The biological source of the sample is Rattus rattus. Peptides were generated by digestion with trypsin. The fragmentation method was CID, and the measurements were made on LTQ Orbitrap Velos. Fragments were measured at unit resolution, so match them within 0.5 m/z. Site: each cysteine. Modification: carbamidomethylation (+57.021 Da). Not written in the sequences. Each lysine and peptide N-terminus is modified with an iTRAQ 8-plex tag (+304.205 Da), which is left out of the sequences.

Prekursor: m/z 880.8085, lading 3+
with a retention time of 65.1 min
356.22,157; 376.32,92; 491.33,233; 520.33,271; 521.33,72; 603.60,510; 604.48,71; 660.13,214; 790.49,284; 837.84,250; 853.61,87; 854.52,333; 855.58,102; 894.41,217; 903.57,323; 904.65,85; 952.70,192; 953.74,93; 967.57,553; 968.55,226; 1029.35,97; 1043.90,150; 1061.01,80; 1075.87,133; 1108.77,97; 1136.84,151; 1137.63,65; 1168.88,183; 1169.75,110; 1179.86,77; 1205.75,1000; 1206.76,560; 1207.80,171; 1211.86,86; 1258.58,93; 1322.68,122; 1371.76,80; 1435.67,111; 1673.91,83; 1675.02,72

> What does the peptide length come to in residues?
Its length is 18 residues.

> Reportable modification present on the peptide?
Modified: yes (oxidation on M4).

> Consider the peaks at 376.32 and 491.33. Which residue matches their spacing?
A residue mass of 115.03, that of aspartate (D), matches the observed gap of 115.01.

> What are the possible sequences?
ADTM[Oxidation]DLPEELPGVKPFTR
Probability correct: 0.99

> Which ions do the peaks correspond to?
376.32 b1; 491.33 b2; 520.33 y4; 521.33 y4 M+1; 603.60 y8++; 660.13 y9++; 837.84 y12++; 854.52 b5; 855.58 b5 M+1; 894.41 y13++; 952.70 y5; 953.74 y5 M+1; 967.57 b6; 968.55 b6 M+1; 1061.01 b14++; 1075.87 y16++; 1108.77 y7; 1205.75 y8; 1206.76 y8 M+1; 1322.68 b9; 1435.67 b10; 1673.91 y12; 1675.02 y12 M+1

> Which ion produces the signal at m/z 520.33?
The ion y4 accounts for m/z 520.33: the last 4 residues (PFTR), charge 1+.

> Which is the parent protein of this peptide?
Methylmalonyl-CoA mutase, mitochondrial (Mmut, D3ZKG1, Rattus norvegicus), residues 159 to 176.